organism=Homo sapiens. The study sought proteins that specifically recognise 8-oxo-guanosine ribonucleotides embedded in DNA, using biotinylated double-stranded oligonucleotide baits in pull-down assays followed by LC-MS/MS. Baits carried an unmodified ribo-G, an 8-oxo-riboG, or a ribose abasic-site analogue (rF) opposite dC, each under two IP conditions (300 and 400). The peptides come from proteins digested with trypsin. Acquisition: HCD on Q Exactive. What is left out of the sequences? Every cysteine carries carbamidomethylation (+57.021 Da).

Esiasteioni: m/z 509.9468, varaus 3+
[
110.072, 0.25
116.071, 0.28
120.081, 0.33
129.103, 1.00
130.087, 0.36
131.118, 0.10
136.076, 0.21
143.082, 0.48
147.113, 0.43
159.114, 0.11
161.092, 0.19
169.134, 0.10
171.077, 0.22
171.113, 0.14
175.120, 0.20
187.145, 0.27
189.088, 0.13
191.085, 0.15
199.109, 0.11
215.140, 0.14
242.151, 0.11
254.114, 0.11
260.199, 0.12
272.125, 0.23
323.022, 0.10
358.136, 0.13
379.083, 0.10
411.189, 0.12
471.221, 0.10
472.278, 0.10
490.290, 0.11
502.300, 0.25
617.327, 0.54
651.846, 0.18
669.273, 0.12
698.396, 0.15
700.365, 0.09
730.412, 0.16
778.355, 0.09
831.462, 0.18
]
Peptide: KPPTDEELKETIK 90%
Molecular formula: C67H114N16O24; Calculated mass: 1526.8192 Da; Explained intensity: 29%; Backbone bonds with an ion: 5 of 12; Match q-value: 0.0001; From protein: Protein DEK (DEK, P35659); Location: 318-330; Organism: Homo sapiens; Precursor neutral mass: 1526.819 Da; Order not shown by the fragments: P3-K9, E10-T11
Fragment matches:
129.103,y1-H2O
130.087,y1-NH3
147.113,y1
260.199,y2
472.278,y4-H2O
490.290,y4
651.846,y11^2+
700.365,y12^2+